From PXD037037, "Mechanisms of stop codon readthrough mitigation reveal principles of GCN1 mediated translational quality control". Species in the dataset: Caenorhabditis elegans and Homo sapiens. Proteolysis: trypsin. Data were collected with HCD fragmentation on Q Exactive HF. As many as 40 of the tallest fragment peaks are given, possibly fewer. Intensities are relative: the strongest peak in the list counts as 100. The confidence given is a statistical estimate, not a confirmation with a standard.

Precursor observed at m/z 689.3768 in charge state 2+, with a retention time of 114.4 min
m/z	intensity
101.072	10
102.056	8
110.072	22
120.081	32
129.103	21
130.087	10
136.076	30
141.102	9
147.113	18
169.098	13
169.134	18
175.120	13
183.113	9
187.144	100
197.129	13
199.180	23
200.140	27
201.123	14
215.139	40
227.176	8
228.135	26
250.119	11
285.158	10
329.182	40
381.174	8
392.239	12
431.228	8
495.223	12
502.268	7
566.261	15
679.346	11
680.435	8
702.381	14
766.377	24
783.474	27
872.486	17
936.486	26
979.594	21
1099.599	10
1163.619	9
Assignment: TINLGLSLANM[Oxidation]SK - 99%
Modifications: oxidation on M11
Molecular formula: C58H104N16O20S
Calculated monoisotopic mass: 1376.7334 Da
Precursor error: +4.1 ppm
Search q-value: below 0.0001
Observed mass: 1376.739 Da
Residues whose order the peaks leave open: T1-I2, G5-L6, N10-S12
What each peak is: 187.144 -> a2, 215.139 -> b2, 329.182 -> b3, 200.140 -> internal-IN-CO, 936.486 -> y9, 228.135 -> internal-IN, 766.377 -> y7, 129.103 -> y1-H2O, 147.113 -> y1, 872.486 -> y9-CH4SO, 566.261 -> y5, 201.123 -> internal-LS, 702.381 -> y7-CH4SO, 197.129 -> b2-H2O, 495.223 -> y4, 679.346 -> y6, 130.087 -> y1-NH3, 285.158 -> internal-NLG, 1163.619 -> y11, 183.113 -> internal-LS-H2O, 431.228 -> y8-H2O++